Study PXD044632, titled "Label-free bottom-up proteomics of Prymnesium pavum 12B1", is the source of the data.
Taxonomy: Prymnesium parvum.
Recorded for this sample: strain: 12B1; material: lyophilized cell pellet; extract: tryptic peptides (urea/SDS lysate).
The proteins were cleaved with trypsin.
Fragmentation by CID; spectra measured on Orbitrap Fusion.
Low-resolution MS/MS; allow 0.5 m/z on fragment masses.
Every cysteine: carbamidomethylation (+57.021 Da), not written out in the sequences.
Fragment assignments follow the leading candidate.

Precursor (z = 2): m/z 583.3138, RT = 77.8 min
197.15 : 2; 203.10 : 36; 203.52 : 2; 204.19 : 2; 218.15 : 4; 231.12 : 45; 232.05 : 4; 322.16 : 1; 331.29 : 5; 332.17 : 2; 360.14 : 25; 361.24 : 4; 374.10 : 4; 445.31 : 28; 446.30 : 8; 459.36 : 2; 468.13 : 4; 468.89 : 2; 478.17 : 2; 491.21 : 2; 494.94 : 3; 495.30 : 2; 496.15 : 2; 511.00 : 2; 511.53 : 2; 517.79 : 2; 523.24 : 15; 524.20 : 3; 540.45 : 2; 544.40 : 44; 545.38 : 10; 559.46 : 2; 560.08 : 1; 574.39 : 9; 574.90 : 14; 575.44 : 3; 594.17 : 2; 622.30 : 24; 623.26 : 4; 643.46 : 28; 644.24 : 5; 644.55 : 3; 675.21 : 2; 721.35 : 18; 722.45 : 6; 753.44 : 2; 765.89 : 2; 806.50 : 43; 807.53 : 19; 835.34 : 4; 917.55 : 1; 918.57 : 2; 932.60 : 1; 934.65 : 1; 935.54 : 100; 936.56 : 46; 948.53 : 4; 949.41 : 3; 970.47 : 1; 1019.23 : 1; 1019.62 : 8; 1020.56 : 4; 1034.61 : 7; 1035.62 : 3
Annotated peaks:
m/z 218.15: y(2) +AK
m/z 331.29: y(3) +L
m/z 445.31: y(4) +N
m/z 544.40: y(5) +V
m/z 643.46: y(6) +V
m/z 806.50: y(7) +Y
m/z 935.54: y(8) +E
m/z 1034.61: y(9) +V
m/z 231.12: b(2) +MV
m/z 360.14: b(3) +E
m/z 523.24: b(4) +Y
m/z 622.30: b(5) +V
m/z 721.35: b(6) +V
m/z 835.34: b(7) +N
m/z 948.53: b(8) +L
m/z 1019.62: b(9) +A
m/z 917.55: y(8)-H2O
m/z 918.57: y(8)-NH3
m/z 203.10: a(2)
m/z 495.30: a(4)
m/z 574.39: p-H2O^2
m/z 361.24: b(3) isotope
m/z 446.30: y(4) isotope
m/z 524.20: b(4) isotope
m/z 545.38: y(5) isotope
m/z 623.26: b(5) isotope
m/z 722.45: b(6) isotope
m/z 807.53: y(7) isotope
m/z 936.56: y(8) isotope
m/z 1020.56: b(9) isotope
m/z 1035.62: y(9) isotope
Ranked matches:
1. MVEYVVNLAK (confidence 99%)
Modified residues: none
Elemental formula: C53H88N12O15S
Error: -7.1 ppm
Bond coverage: 9 of 9
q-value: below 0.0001
Source protein: 3-keto-5-aminohexanoate cleavage enzyme (AB1Y20_021751, A0AB34JKC5)
Position in protein: 252-261
Protein's organism: Prymnesium parvum
Order not shown by the fragments: none